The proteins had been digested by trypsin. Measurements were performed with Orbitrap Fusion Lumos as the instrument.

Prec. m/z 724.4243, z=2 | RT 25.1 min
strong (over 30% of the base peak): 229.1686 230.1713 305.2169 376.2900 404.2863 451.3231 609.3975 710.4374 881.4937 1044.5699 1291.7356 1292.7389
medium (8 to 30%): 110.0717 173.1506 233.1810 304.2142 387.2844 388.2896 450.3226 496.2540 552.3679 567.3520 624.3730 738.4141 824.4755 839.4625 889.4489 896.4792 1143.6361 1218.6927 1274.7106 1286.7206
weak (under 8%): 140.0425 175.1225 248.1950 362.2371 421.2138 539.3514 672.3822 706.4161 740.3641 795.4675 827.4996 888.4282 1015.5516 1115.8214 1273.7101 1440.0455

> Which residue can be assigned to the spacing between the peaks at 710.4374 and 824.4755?
Taking the difference yields 114.0381, in agreement with asparagine (N), residue mass 114.0429.

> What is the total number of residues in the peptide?
The peptide is 8 residues long.

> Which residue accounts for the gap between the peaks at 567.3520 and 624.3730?
The step is 57.0210; glycine (G) has residue mass 57.0215 and matches it.

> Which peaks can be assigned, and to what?
mz,ion
451.3231,y1
552.3679,y2
609.3975,y3
710.4374,y4
824.4755,y5
881.4937,y6
1044.5699,y7
404.2863,b1
567.3520,b2
624.3730,b3
738.4141,b4
839.4625,b5
896.4792,b6
376.2900,a1
539.3514,a2
305.2169,cleaved tag

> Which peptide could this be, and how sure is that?
(tmtpro)-VYGNTGTK(tmtpro), high, 99%

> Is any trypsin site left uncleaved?
It has none.

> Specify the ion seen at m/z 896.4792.
The peak at m/z 896.4792 belongs to b6, i.e. the first 6 residues (VYGNTG), charge 1+.

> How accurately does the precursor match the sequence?
Calc. m/z 724.4237, error +0.9 ppm.

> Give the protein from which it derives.
Pre-mRNA 3'-end-processing factor FIP1 (Fip1l1, Q9D824), residues 127 to 134.